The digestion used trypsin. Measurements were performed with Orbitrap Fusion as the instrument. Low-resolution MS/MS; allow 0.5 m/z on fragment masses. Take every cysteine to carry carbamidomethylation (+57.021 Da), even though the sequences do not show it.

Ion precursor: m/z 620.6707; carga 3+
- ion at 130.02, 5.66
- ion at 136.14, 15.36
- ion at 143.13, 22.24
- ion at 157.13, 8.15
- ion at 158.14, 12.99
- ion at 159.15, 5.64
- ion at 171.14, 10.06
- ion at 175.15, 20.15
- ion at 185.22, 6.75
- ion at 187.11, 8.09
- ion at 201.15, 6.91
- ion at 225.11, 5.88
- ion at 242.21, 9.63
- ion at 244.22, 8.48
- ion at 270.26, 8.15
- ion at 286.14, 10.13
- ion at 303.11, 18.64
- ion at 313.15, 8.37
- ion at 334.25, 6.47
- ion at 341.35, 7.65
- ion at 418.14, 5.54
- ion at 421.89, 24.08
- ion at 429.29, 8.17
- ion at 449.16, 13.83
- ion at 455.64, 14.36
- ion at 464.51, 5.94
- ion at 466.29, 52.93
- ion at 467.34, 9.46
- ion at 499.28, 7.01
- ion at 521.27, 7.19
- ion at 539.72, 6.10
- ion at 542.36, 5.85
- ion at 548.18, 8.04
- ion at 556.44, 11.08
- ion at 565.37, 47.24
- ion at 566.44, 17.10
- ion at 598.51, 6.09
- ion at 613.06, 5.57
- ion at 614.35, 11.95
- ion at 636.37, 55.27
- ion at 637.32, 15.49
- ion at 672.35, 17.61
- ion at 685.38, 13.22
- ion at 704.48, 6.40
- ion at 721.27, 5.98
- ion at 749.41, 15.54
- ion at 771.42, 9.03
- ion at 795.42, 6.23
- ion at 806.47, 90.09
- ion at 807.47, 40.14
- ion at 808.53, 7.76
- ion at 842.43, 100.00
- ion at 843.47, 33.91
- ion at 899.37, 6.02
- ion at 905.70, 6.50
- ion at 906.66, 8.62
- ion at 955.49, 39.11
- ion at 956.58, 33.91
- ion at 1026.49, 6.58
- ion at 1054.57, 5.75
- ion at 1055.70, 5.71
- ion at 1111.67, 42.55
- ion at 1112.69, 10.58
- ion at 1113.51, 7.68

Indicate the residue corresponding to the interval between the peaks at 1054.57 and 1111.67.
The spacing of 57.10 matches glycine (G), whose residue mass is 57.02.

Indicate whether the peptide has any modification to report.
Negative.

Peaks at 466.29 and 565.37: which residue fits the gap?
A difference of 99.08 is observed; it matches valine (V), residue mass 99.07.

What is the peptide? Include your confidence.
AVGRDDLDLVGLAVYAGR - secure

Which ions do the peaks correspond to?
175.15 = y1, 303.11 = y3, 466.29 = y4, 565.37 = y5, 636.37 = y6, 749.41 = y7, 806.47 = y8, 171.14 = b2, 499.28 = b5, 614.35 = b6, 842.43 = b8, 421.89 = b8++, 955.49 = b9, 1054.57 = b10, 1111.67 = b11, 556.44 = b11++, 613.06 = b12++, 157.13 = y1-H2O, 158.14 = y1-NH3, 286.14 = y3-NH3, 449.16 = y4-NH3, 672.35 = y13-H2O++, 143.13 = a2, 136.14 = imm Y, 467.34 = y4 iso1, 566.44 = y5 iso1, 637.32 = y6 iso1, 807.47 = y8 iso1, 1112.69 = b11 iso1

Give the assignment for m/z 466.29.
m/z 466.29 is assigned as y4, that is, the last 4 residues (YAGR), charge 1+.